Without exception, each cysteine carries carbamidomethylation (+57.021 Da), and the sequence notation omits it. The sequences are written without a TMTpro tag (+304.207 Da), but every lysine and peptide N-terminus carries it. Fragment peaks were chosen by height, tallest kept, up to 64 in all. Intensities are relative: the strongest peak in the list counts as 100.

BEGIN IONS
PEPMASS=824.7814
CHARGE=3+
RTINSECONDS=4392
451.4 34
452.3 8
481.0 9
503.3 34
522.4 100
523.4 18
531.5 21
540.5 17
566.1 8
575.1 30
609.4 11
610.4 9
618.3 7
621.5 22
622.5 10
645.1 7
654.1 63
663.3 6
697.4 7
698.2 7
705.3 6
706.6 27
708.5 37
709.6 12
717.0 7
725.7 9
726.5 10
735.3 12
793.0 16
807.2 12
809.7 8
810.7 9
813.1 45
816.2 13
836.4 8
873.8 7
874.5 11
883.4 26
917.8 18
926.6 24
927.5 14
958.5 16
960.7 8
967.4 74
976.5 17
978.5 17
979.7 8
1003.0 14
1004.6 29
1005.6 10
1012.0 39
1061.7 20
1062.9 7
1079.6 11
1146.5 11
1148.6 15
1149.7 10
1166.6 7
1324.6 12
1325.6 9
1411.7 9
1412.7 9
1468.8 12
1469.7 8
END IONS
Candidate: MADIGSVTSSASGPAQSVAK [99%]
Modified residues: only the fixed ones
Monoisotopic mass: 2471.3187 Da
Error: +1.5 ppm
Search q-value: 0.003
Organism: Homo sapiens
Fragment assignments: y2 522.4; y11(2+) 654.1; y4 708.5; y1 451.4; y9(2+) 575.1; y7 1004.6; b12(2+) 706.6; y3 621.5; y8(2+) 531.5; y8 1061.7; y2 iso1 523.4; b7 978.5; b9-H2O or y9 1148.6; b11 1324.6; b13 1468.8; y4 iso1 709.6; b8 1079.6; y7 iso1 1005.6; y3 iso1 622.5; b11 iso1 1325.6; b12 1411.7; b12 iso1 1412.7; y1 iso1 452.3; b13 iso1 1469.7; b7 iso1 979.7; y5 836.4; y8 iso1 1062.9; b10-H2O(2+) 618.3; y11-H2O(2+) 645.1; b9 1166.6

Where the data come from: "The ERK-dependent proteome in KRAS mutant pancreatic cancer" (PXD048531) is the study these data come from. Sampled organism(s): Homo sapiens. Urea lysis, reduction/alkylation, LysC/trypsin digestion, TMTpro 16-plex labelling, high-pH RP fractionation (24 proteome fractions; Fe-NTA then TiO2 phosphoenrichment), nanoLC C18 120 min on Orbitrap Fusion Lumos, SPS-MS3 for proteome, HCD MS2 for phosphoproteome. Digested with trypsin. Fragmentation was carried out by CID, with Orbitrap Fusion Lumos as the instrument. The fragment scans are low resolution (about ±0.5 m/z).